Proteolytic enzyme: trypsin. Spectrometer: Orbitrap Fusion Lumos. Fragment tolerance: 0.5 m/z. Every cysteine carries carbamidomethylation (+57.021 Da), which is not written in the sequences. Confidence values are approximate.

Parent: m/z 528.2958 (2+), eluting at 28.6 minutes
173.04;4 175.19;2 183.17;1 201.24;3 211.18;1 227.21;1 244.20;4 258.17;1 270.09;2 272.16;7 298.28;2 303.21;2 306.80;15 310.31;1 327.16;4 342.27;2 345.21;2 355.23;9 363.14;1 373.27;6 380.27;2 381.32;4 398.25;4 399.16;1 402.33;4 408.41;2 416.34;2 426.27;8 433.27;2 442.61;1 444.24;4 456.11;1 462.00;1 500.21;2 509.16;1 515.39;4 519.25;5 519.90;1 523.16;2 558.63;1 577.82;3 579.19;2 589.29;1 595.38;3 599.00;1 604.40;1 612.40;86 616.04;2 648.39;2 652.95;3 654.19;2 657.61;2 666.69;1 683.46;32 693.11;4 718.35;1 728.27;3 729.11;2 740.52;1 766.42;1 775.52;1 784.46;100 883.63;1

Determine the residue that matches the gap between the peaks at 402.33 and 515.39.
A gap of 113.06 fits leucine or isoleucine (L/I), residue mass 113.08.

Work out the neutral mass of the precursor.
Evaluating 2 × (m/z − 1.00728) gives 1054.577 Da.

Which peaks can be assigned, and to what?
173.04 (b_2) | 244.20 (a_3) | 272.16 (b_3) | 303.21 (y_3) | 306.80 (y_6++) | 342.27 (y_7++) | 355.23 (b_4-H2O) | 373.27 (b_4) | 402.33 (y_4) | 416.34 (a_5) | 426.27 (b_5-H2O) | 444.24 (b_5) | 515.39 (y_5) | 595.38 (y_6-NH3) | 612.40 (y_6) | 683.46 (y_7) | 784.46 (y_8)

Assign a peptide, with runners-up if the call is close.
DGVTAPIVGAR, probability 0.99

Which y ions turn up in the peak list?
y3, y4, y5, y6, y7 and y8.

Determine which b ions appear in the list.
b2, b3, b4 and b5.

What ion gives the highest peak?
The peak at m/z 784.46 is y_8: the last 8 residues (TAPIVGAR), charge 1+.